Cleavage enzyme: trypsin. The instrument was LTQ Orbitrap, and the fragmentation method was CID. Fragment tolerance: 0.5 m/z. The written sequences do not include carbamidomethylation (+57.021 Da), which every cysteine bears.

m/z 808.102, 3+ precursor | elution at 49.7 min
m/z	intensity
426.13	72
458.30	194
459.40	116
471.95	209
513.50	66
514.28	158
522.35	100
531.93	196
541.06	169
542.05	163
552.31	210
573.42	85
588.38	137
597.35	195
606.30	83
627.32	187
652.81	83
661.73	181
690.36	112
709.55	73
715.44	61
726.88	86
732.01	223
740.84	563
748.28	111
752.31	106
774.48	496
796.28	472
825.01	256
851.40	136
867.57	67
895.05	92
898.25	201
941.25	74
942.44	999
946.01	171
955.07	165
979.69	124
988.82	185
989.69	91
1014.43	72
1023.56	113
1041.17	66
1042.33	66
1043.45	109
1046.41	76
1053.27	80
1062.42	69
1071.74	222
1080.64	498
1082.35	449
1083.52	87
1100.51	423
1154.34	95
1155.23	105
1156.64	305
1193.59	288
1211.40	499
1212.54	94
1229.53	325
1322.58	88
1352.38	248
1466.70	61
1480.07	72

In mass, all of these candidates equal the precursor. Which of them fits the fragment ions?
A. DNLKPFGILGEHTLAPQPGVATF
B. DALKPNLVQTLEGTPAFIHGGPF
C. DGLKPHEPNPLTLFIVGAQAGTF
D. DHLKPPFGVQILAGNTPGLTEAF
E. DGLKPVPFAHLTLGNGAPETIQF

B. Matching the b and y ions to the spectrum gives 4 for A, 27 for B, 3 for C, 1 for D and 4 for E.

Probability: 99%
Peak assignments: 942.44: y9; 740.84: b14++; 1080.64: b21++ or b10; 774.48: y7; 1100.51: y11; 1229.53: y12; 1193.59: b11; 825.01: b16++; 732.01: b14-H2O++; 1071.74: b21-H2O++; 471.95: y9++; 597.35: b11++; 627.32: y6; 661.73: b12++; 946.01: b18-H2O++; 541.06: b10++; 955.07: b18++; 514.28: y5; 588.38: b11-H2O++; 851.40: b8; 1023.56: b19++; 690.36: b13++; 1043.45: y10; 752.31: b7; 522.35: y10++; 1154.34: y22++; 1322.58: b12; 606.30: y12-H2O++; 652.81: b12-H2O++; 1053.27: y20-H2O++; 426.13: b8++; 1014.43: b19-H2O++